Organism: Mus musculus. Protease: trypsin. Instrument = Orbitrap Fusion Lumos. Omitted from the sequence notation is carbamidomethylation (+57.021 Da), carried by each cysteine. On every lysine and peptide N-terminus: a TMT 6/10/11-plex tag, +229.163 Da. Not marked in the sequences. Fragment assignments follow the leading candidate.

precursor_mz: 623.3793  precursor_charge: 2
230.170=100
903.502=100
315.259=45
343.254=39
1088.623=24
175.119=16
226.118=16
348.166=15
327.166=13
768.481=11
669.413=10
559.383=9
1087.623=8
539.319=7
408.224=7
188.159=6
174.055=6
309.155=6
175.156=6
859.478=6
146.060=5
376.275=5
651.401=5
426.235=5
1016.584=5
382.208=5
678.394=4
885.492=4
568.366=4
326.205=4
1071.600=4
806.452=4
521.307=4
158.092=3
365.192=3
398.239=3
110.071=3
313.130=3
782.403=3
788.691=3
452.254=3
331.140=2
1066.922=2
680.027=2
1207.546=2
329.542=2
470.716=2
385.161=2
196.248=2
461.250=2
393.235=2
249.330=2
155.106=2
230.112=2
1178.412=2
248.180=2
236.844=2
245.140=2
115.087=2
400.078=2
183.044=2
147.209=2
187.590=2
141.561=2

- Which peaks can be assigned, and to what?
  158.092 [y1-NH3+] | 175.119 [y1+] | 226.118 [internal-PQ] | 230.112 [internal-QT] | 230.170 [intact tag] | 309.155 [internal-PQT-H2O] | 315.259 [a1+] | 327.166 [internal-PQT] | 343.254 [b1+] | 348.166 [y2-NH3+] | 365.192 [y2+] | 426.235 [internal-PQTV] | 452.254 [y7++] | 461.250 [y3-NH3+] | 539.319 [internal-PQTVL] | 568.366 [b3+] | 651.401 [b4-H2O+] | 669.413 [b4+] | 678.394 [y5+] | 768.481 [b5+] | 806.452 [y6+] | 885.492 [y7-H2O+] | 903.502 [y7+]

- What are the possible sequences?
  IPQTVLW(kyn)R
Estimated probability: 0.90